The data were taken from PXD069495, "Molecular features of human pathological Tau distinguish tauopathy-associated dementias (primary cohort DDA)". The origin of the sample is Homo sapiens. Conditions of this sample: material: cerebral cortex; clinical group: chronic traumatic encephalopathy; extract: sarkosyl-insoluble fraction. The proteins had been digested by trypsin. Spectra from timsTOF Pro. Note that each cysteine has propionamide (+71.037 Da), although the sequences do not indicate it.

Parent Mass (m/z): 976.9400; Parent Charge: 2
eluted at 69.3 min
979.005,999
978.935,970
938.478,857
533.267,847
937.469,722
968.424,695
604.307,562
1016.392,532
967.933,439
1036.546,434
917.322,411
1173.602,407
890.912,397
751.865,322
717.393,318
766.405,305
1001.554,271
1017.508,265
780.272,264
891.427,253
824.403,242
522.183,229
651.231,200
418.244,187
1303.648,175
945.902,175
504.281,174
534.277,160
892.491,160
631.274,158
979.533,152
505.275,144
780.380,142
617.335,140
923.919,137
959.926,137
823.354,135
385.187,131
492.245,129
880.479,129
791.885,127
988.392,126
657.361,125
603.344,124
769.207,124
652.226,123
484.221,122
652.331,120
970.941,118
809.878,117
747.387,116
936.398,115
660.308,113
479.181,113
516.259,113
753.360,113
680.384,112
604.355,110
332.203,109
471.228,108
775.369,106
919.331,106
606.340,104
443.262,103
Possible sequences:
#1 GDYDAEEHVGNYVSELR 99%
PTMs: none | Molecular formula: C83H121N23O32 | Monoisotopic mass: 1951.8548 Da | Precursor mass error: +5.4 ppm | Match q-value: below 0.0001 | Protein match: Band 4.1-like protein 1 (EPB41L1, Q9H4G0) | Taxon: Homo sapiens | Order taken from the database: G1-D2, Y3-D4, G10-N11, S14-R17
Labelled peaks:
979.005,999 unknown
978.935,970 unknown
938.478,857 y8 isotope
533.267,847 unknown
937.469,722 y8
968.424,695 prec-NH3++
604.307,562 unknown
1016.392,532 b9
967.933,439 prec-H2O++
1036.546,434 y9
917.322,411 b8
1173.602,407 y10
890.912,397 y15++
751.865,322 y13++
717.393,318 unknown
766.405,305 y6
1001.554,271 unknown
1017.508,265 unknown
780.272,264 b7
891.427,253 unknown
824.403,242 unknown
522.183,229 b5
651.231,200 b6
418.244,187 unknown
1303.648,175 unknown
945.902,175 unknown
504.281,174 y4
534.277,160 unknown
892.491,160 unknown
631.274,158 unknown
979.533,152 unknown
505.275,144 unknown
780.380,142 unknown
617.335,140 unknown
923.919,137 unknown
959.926,137 unknown
823.354,135 unknown
385.187,131 unknown
492.245,129 unknown
880.479,129 unknown
791.885,127 unknown
988.392,126 unknown
657.361,125 unknown
603.344,124 y5
769.207,124 unknown
652.226,123 unknown
484.221,122 unknown
652.331,120 unknown
970.941,118 unknown
809.878,117 unknown
747.387,116 unknown
936.398,115 unknown
660.308,113 unknown
479.181,113 int YDAE
516.259,113 unknown
753.360,113 unknown
680.384,112 unknown
604.355,110 unknown
332.203,109 unknown
471.228,108 unknown
775.369,106 unknown
919.331,106 unknown
606.340,104 unknown
443.262,103 unknown